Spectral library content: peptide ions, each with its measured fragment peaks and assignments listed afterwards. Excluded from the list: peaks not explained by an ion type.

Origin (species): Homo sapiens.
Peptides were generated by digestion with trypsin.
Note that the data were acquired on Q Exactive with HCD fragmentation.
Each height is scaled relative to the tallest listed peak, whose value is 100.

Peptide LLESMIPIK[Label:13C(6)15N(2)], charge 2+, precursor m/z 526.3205
102.056	3	immonium E
104.053	7	immonium M
137.116	8	y1-H2O
155.127	19	y1
183.149	11	IP-CO internal
199.181	87	a2
211.145	11	IP internal
215.139	5	LE-CO internal
217.082	3	ES internal
219.080	4	SM internal
227.176	26	b2
243.134	7	LE internal
268.209	5	y2
330.114	11	ESM-H2O internal
347.250	4	y3-H2O
348.122	10	ESM internal
365.264	100	y3
478.348	6	y4
609.387	3	y5
696.423	25	y6
807.450	8	y7-H2O
825.465	44	y7
938.541	10	y8
Probability correct: 99%

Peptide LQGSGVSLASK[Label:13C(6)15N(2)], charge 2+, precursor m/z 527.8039
101.072	15	immonium Q
137.117	24	y1-H2O
155.128	18	y1
173.129	7	SL-CO internal
186.088	10	QG internal
201.125	7	SL internal
214.156	12	a2
224.150	6	y2-H2O
225.124	62	b2-NH3
242.151	100	b2
272.161	8	SLA internal
299.174	16	b3
301.150	8	GSGV internal
313.197	66	y3
426.282	28	y4
462.257	77	y10-H2O++
513.314	81	y5
612.379	13	y6
669.403	31	y7
756.436	32	y8
924.492	60	y10-NH3
Probability correct: 99%

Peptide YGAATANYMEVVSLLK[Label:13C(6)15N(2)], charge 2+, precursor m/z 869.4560
136.076	71	immonium Y
137.116	11	y1-H2O
155.082	19	AT-H2O internal
155.127	34	y1
173.092	13	AT internal
186.087	11	AN internal
199.181	54	LL-CO internal
200.103	25	GAA internal
221.092	83	b2
227.176	25	LL internal
268.213	20	y2
292.129	100	b3
335.172	18	a4
363.166	16	b4
381.296	12	y3
446.203	19	b5-H2O
468.327	31	y4
517.242	15	b6-H2O
567.396	25	y5
666.463	15	y6
795.514	19	y7
926.543	52	y8
1089.600	31	y9
1274.707	45	y11
1375.743	45	y12
Probability correct: 99%

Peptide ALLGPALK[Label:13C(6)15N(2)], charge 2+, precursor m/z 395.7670
137.117	15	y1-H2O
155.127	11	y1
157.134	100	a2
185.129	30	b2
226.119	14	GPA internal
250.201	2	y2-H2O
268.167	5	LGP internal
268.211	12	y2
282.181	5	PAL internal
303.707	3	y6++
339.204	14	LGPA internal
339.246	3	y3
424.292	10	a5
436.301	19	y4
452.287	9	b5
493.323	41	y5
606.407	68	y6
719.493	3	y7
Probability correct: 99%

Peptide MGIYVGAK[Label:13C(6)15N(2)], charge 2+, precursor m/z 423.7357
101.072	5	GA-CO internal
104.053	100	immonium M
129.066	14	GA internal
136.076	22	immonium Y
137.116	16	y1-H2O
143.118	6	GI-CO internal
155.128	14	y1
161.075	5	a2
171.113	5	GI internal
189.070	20	b2
226.163	4	y2
228.135	3	VGA internal
235.146	8	YV-CO internal
263.138	4	YV internal
283.186	36	y3
302.153	8	b3
320.161	11	YVG internal
334.177	16	GIY internal
382.256	23	y4
391.201	5	YVGA internal
545.319	38	y5
658.398	14	y6
715.424	76	y7
Probability correct: 99%

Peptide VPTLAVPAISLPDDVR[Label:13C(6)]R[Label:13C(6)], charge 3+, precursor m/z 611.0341
141.102	7	PA-CO internal
157.134	6	LA-CO internal
169.097	13	PA internal
169.134	18	a2
171.113	18	AV internal
181.097	13	PT-H2O internal
181.139	19	y1
185.129	5	LA internal
187.145	9	TL-CO internal
197.129	22	b2
199.108	20	PT internal
201.124	12	IS internal
215.139	10	TL internal
268.166	11	AVP internal
270.182	8	a3
282.181	7	PAI internal
286.177	16	TLA internal
294.183	10	PTL-H2O internal
298.176	8	b3
312.191	11	PTL internal
369.215	6	PAIS internal
383.228	24	PTLA internal
442.329	10	y3
454.302	7	a5
482.299	18	b5
557.359	16	y4
578.008	7	y16+++
625.866	100	y11++
675.405	20	y12++
710.919	32	y13++
752.406	5	y6-NH3
767.457	27	y14++
767.965	34	y14++ isotope
769.435	14	y6
817.985	37	y15++
866.500	13	y16++
952.540	10	y8-NH3
1233.699	5	y11-NH3
Probability correct: 99%